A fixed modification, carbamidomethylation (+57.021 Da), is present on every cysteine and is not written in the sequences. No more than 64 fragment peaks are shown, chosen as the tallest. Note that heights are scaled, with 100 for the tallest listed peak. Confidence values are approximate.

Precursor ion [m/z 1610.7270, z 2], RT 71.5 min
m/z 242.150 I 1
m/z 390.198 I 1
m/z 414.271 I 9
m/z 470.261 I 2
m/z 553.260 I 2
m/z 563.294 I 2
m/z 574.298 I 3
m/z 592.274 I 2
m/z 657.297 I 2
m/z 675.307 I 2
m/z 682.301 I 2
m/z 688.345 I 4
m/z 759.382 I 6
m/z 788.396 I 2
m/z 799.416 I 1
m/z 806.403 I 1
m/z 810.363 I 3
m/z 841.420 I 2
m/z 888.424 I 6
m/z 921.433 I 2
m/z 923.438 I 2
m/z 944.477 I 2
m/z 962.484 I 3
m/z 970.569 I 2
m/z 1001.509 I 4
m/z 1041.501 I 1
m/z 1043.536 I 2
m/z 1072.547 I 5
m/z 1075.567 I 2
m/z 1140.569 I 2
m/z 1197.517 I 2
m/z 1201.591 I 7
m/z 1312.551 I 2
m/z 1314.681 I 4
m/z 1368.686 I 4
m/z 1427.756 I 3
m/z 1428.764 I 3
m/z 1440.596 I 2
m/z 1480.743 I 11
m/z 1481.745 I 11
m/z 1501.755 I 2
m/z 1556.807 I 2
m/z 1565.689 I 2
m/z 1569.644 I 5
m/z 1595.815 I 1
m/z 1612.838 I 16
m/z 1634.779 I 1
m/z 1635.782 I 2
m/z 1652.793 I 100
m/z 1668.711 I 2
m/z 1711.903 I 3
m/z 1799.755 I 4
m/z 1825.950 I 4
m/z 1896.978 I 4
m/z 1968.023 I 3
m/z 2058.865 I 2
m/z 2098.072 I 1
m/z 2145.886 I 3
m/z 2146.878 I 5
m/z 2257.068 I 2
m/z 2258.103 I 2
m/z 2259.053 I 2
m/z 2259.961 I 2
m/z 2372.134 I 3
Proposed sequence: AGLVEITDYLSCVMVEQDNCIQEYQDK
Confidence: probable
PTMs: only the fixed ones | Monoisotopic mass: 3219.4410 Da | Precursor error: -0.5 ppm | Protein match: Sll1835 protein (sll1835, P73111) | Position in protein: 224-250 | Order not shown by the fragments: A1-L3, V4-E5, I6-D8, C12-V13, N19-C20, Q25-K27
What each peak is:
mz,ion
1569.644,y12+
2146.878,y17+ M+1
1799.755,y14+
2145.886,y17+
962.484,b9+
810.363,y6+
1668.711,y13+
1197.517,y9+
553.260,y4+
470.261,b5+
1440.596,y11+
1075.567,b10+
944.477,b9-H2O+
682.301,y5+
923.438,y7+
2058.865,y16+
1312.551,y10+
799.416,b8+
242.150,b3+
390.198,y3+

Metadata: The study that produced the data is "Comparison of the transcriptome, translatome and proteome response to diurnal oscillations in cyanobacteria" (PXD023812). Taxon: Synechocystis sp. PCC 6803 substr. GT-I. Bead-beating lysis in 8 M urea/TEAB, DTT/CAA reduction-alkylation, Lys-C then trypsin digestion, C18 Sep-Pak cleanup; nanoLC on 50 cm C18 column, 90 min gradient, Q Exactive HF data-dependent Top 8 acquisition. Sample conditions: strain: PCC 6803 substrain GT-I; material: cells; medium: BG-11; setting: turbidostat photobioreactor, artificial day-night light regime, 7% CO2. Digest: trypsin. Instrument: Q Exactive HF; fragmentation: HCD.